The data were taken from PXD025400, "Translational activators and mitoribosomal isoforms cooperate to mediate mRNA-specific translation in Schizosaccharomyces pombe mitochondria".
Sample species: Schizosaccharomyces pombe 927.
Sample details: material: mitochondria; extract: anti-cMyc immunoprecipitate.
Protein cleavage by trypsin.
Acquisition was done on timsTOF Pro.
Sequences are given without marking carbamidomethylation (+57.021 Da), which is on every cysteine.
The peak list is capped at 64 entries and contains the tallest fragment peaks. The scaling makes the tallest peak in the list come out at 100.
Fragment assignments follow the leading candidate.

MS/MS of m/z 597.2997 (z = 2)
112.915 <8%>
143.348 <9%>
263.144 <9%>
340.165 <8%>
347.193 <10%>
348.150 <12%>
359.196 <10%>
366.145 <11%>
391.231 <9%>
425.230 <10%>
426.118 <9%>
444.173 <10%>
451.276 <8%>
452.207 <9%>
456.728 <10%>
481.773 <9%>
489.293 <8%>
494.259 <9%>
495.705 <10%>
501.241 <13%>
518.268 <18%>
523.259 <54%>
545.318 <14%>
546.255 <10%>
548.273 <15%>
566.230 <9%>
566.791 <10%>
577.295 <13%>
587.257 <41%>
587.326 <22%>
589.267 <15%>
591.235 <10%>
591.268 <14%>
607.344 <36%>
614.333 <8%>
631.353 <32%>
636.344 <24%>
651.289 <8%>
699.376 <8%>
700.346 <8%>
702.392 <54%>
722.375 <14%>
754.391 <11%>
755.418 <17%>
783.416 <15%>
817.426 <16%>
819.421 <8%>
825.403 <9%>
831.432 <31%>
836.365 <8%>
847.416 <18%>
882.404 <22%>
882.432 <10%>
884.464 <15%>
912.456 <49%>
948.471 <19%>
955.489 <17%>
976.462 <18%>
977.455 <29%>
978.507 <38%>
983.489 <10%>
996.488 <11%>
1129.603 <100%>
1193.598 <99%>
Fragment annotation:
ion	m/z
y3	347.193
y4	494.259
y5	607.344
y6	722.375
b5	587.257
b6	700.346
b7	847.416
b8	976.462
b5-CH4SO	523.259
b6-CH4SO	636.344
b7-CH4SO	783.416
b8-CH4SO	912.456
a7	819.421
prec	1193.598
Match: RAPM(+15.99)DLFEAK (confidence 0.90)
Modifications: oxidation on M4 | Calculated mass: 1192.5910 Da | Mass error: -5.2 ppm | Bonds covered: 5 of 9 | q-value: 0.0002 | Organism: Schizosaccharomyces pombe | Precursor neutral mass: 1192.585 Da